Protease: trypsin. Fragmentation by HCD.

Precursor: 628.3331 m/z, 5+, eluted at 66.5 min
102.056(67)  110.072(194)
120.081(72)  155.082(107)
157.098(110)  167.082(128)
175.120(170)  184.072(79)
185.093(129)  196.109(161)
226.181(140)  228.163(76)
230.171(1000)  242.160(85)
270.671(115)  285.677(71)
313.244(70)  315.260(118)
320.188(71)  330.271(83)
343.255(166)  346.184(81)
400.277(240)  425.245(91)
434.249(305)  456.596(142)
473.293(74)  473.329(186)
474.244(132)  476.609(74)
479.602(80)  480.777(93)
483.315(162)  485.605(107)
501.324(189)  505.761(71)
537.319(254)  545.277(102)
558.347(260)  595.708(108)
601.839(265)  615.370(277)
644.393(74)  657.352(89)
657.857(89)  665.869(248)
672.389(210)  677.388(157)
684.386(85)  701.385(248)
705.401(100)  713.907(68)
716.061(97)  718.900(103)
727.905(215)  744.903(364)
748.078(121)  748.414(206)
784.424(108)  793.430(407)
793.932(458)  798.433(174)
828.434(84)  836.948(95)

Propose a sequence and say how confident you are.
[+229.1629]-LGTGGGGS[+79.9663]PDK[+229.1629]SPSAQELK[+229.1629]EQGNR, confident, 98%

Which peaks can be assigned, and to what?
immonium E (102.06) | int. SP-CO (157.10) | int. SP-H2O (167.08) | y1 (175.12) | int. SP (185.09) | tag ion (230.17) | a1 (315.26) | b1 (343.26) | y3 (346.18) | b2 (400.28) | int. DK[+229.1629] (473.29) | a3 (473.33) | y4 (474.24) | y6^2+ (480.78) | b3-H2O (483.32) | b3 (501.32) | y7^2+ (537.32) | b4 (558.35) | y8^2+ (601.84) | b5 (615.37) | a6 (644.39) | y9-NH3^2+ (657.35) | y9-NH3^2+ M+1 (657.86) | y9^2+ (665.87) | b6 (672.39) | y14^3+ (677.39) | b11-H3PO4^2+ (684.39) | y10^2+ (701.39) | b12-H3PO4^2+ (727.91) | y11^2+ (744.90) | y16^3+ (748.08) | y16^3+ M+1 (748.41) | y12-H2O^2+ (784.42) | y12^2+ (793.43) | y12^2+ M+1 (793.93) | b8-H3PO4 (798.43) | y13-NH3^2+ (828.43) | y13^2+ (836.95)

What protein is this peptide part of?
E3 ubiquitin-protein ligase CHIP (Stub1, Q9WUD1), residues 13 to 36.